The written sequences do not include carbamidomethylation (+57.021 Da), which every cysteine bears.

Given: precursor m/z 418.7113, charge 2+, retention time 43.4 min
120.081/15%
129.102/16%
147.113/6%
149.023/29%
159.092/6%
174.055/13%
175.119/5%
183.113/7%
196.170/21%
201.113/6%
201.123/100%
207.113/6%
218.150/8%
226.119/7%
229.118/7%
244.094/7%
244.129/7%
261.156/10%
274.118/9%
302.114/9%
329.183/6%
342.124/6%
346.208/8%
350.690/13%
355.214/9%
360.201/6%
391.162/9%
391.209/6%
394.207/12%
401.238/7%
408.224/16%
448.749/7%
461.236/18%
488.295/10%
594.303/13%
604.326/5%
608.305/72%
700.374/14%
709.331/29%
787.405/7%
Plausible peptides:
#1 DLFDQAK (98%)
PTMs: none | Formula: C37H57N9O13 | Theoretical neutral mass: 835.4076 Da | Precursor mass error: +0.6 ppm | Share of listed intensity explained: 48% | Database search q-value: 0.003 | Protein: ATP-dependent zinc metalloprotease FtsH (ftsH, A0A916KLW3) | Observed mass: 835.408 Da
Peaks accounted for:
120.081/15% "imm(F)"
129.102/16% "y1-H2O"
147.113/6% "y1"
149.023/29% "unassigned"
159.092/6% "unassigned"
174.055/13% "unassigned"
175.119/5% "unassigned"
183.113/7% "unassigned"
196.170/21% "unassigned"
201.113/6% "unassigned"
201.123/100% "a2"
207.113/6% "unassigned"
218.150/8% "y2"
226.119/7% "unassigned"
229.118/7% "b2"
244.094/7% "int. DQ"
244.129/7% "unassigned"
261.156/10% "unassigned"
274.118/9% "unassigned"
302.114/9% "unassigned"
329.183/6% "y3-NH3"
342.124/6% "unassigned"
346.208/8% "y3"
350.690/13% "unassigned"
355.214/9% "unassigned"
360.201/6% "unassigned"
391.162/9% "int. FDQ"
391.209/6% "unassigned"
394.207/12% "unassigned"
401.238/7% "unassigned"
408.224/16% "unassigned"
448.749/7% "unassigned"
461.236/18% "y4"
488.295/10% "unassigned"
594.303/13% "unassigned"
604.326/5% "unassigned"
608.305/72% "y5"
700.374/14% "unassigned"
709.331/29% "unassigned"
787.405/7% "unassigned"

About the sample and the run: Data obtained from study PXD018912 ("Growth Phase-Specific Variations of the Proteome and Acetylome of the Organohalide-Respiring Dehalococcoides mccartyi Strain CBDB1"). Species of origin: Dehalococcoides mccartyi CBDB1. Conditions of this sample: strain: CBDB1; material: cells; medium: carbonate-buffered synthetic medium with acetate, hydrogen and 1,2,3-trichlorobenzene. The peptides result from digestion with trypsin.